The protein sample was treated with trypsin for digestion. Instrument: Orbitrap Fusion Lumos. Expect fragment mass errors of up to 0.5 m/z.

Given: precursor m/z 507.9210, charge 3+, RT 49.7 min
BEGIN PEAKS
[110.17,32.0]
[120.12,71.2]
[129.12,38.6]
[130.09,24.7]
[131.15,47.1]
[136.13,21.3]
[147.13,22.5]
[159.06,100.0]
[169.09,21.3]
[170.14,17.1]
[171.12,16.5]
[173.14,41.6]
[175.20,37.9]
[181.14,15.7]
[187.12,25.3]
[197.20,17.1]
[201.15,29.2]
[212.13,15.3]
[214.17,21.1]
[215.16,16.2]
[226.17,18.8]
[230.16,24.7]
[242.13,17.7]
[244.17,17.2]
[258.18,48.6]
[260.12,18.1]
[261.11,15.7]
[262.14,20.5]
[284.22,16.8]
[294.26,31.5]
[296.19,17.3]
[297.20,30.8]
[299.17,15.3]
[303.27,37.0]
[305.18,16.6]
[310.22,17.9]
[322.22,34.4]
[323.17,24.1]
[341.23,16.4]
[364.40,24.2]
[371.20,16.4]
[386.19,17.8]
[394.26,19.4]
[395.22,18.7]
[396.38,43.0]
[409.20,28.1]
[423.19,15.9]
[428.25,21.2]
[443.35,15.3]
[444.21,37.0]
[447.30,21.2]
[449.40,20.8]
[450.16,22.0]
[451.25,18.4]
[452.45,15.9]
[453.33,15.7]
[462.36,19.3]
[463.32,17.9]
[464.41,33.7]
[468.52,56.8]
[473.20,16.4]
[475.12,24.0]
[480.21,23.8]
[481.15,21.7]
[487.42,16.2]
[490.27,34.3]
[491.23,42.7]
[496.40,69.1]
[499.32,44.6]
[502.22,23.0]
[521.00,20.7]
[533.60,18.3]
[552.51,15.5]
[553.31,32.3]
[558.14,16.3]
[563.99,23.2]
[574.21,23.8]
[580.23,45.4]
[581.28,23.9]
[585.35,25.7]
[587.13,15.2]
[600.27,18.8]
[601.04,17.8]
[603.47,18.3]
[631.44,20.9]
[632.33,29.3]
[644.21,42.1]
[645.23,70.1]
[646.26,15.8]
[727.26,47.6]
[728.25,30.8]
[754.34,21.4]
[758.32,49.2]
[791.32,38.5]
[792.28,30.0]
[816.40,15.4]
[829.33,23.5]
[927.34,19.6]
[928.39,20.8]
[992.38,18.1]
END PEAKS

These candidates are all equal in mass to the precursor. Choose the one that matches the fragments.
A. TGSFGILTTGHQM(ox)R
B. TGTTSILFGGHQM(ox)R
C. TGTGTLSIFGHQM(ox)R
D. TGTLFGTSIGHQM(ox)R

Answer: C

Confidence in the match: very strong, 99%
Fragment ions:
y1+: 175.20
y2+: 322.22
y3+: 450.16
y4+: 587.13
y4++: 294.26
y5+: 644.21
y6+: 791.32
y6++: 396.38
y8++: 496.40
y10++: 603.47
b2+: 159.06
b3+: 260.12
b10++: 468.52
b3-H2O+: 242.13
a2+: 131.15
p-H2O+++: 502.22
immonium H: 110.17
immonium F: 120.12